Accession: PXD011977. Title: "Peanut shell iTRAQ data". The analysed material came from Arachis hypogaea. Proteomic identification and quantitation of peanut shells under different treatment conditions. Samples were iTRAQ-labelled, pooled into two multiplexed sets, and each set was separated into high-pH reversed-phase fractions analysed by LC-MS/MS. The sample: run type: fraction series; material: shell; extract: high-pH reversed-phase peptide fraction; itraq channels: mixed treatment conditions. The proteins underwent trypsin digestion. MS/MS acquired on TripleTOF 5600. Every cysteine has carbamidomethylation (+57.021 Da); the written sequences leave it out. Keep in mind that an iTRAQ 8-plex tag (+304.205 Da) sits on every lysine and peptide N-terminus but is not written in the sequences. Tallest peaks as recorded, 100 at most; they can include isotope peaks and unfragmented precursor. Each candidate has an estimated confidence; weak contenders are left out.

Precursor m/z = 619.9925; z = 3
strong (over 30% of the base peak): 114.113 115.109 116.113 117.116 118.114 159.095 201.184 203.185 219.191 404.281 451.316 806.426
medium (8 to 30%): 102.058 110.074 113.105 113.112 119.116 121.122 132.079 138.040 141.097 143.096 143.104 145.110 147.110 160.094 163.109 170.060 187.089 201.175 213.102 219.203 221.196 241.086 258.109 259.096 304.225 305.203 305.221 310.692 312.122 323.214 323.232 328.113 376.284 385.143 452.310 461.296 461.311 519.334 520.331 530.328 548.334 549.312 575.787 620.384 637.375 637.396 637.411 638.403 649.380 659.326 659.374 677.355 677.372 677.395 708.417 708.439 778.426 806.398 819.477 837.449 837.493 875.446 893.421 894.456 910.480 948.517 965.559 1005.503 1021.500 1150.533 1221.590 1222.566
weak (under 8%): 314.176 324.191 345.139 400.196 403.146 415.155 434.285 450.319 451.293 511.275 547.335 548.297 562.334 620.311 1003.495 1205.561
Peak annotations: y1 at 451.316, b1 at 404.281, b5 at 806.426, reporter ion at 115.109, reporter ion at 116.113, reporter ion at 118.114, reporter ion at 117.116, reporter ion at 114.113, b4 at 677.372, reporter ion at 113.112, y2 at 637.396, b7 at 1021.500, reporter ion at 121.122, b3 at 548.334, reporter ion at 113.105, b3-H2O at 530.328, reporter ion at 119.116, y3 at 708.439, a1 at 376.284, b2 at 461.296, b6-H2O at 875.446, b4-H2O at 659.374, a5 at 778.426, a4 at 649.380, b9 at 1221.590, y4 at 837.493, y2-NH3++ at 310.692, y5-NH3 at 948.517, a3 at 520.331, b8 at 1150.533, y4-H2O at 819.477, b7-H2O at 1003.495, int. ESQ at 345.139, y1-NH3 at 434.285, int. GSEE at 403.146
Top hit: VGSEESQEAWK, probability 99%
Modifications: only the fixed ones
Formula: C67[13C]14H128N20[15N]2O27
Calculated monoisotopic mass: 1856.9730 Da
Precursor mass error: -9.3 ppm
Share of listed intensity explained: 46%
Cleavages seen: 9 of 10
Observed mass: 1856.956 Da
Order taken from the database: S6-Q7